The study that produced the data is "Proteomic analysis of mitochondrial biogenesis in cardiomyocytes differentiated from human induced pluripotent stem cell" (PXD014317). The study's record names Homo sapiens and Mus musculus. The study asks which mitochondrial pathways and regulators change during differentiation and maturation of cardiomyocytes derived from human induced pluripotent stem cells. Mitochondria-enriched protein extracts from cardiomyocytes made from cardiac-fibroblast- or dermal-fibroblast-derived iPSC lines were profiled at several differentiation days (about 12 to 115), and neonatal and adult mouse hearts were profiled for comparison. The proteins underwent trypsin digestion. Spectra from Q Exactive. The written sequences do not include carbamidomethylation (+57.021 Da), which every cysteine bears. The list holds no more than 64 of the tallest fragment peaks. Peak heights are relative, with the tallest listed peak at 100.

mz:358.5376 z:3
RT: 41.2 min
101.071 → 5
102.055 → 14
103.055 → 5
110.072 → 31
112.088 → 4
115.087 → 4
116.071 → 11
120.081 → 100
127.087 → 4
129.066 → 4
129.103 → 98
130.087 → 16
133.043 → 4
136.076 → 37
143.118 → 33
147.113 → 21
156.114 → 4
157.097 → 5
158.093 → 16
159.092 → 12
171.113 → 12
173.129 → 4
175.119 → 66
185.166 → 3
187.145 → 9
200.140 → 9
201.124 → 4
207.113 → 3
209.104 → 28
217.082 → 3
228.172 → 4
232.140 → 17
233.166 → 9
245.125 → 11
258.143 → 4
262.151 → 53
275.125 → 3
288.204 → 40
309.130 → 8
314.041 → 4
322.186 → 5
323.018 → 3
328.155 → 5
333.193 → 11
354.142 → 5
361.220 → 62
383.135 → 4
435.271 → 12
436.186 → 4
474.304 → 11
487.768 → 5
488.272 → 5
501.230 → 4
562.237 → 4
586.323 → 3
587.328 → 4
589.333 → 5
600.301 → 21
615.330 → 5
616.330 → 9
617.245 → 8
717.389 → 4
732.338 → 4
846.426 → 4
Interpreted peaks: y1 = 175.119, y3 = 361.220, y2 = 262.151, b5 = 600.301, y1-NH3 = 158.093, Imm-E = 102.055, y2-NH3 = 245.125, y4 = 474.304, y8++ M+1 = 488.272, Imm-Q = 101.071, y5 = 589.333, y8++ = 487.768, b2 = 228.172, KEQD internal = 501.230, y6 = 717.389, Imm-R-NH3 = 112.088, y7 = 846.426
ID: VKEQDLVSR, probability 99%
Formula: C45H80N14O16
Mass error: +3.1 ppm
Explained intensity: 32%
Backbone bonds with an ion: 8 of 8
Source protein: Titin (TTN, Q8WZ42)
Residues: 620-628
Organism: Homo sapiens
Neutral mass: 1072.591 Da
Stretches of unproven order: none